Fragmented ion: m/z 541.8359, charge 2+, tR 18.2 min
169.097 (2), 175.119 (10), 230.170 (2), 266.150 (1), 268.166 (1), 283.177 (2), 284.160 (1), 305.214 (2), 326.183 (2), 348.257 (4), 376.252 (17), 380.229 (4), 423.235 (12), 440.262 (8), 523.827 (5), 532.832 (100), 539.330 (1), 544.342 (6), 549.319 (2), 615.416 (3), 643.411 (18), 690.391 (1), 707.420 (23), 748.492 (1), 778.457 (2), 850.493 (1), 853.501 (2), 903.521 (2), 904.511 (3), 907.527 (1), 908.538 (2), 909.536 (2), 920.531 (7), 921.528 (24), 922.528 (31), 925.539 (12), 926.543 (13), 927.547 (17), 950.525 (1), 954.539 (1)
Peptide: (+304.21)-APAVPPAR, probability 95%
Modifications: a TMTpro tag on the N-terminus | Formula: C43[13C]7H84N12[15N]2O12 | Calculated monoisotopic mass: 1081.6569 Da | Precursor error: +0.3 ppm | Matched intensity: 60% | Bond coverage: 4 of 7 | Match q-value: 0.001 | Protein: Dynamin-1 (Dnm1, P39053) | Species: Mus musculus | Neutral mass: 1081.657 Da
Fragment assignments: 169.097 = internal PA | 175.119 = y1 | 266.150 = internal PPA | 268.166 = internal PAV | 305.214 = intact tag | 326.183 = y3-NH3 | 348.257 = a1 | 376.252 = b1 | 423.235 = y4-NH3 | 440.262 = y4 | 532.832 = precursor-H2O(2+) | 539.330 = y5 | 544.342 = b3 | 615.416 = a4 | 643.411 = b4 | 690.391 = y7-NH3 | 707.420 = y7

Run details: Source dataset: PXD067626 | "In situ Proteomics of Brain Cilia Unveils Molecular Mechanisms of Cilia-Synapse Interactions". This sample is of Mus musculus origin. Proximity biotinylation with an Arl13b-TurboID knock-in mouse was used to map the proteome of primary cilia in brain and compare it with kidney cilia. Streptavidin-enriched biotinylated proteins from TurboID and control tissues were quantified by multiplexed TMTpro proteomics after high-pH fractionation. Experimental condition: extract: streptavidin-enriched biotinylated proteins; fraction: fraction 7. Protease for the digest: trypsin. MS2 fragmentation method: HCD.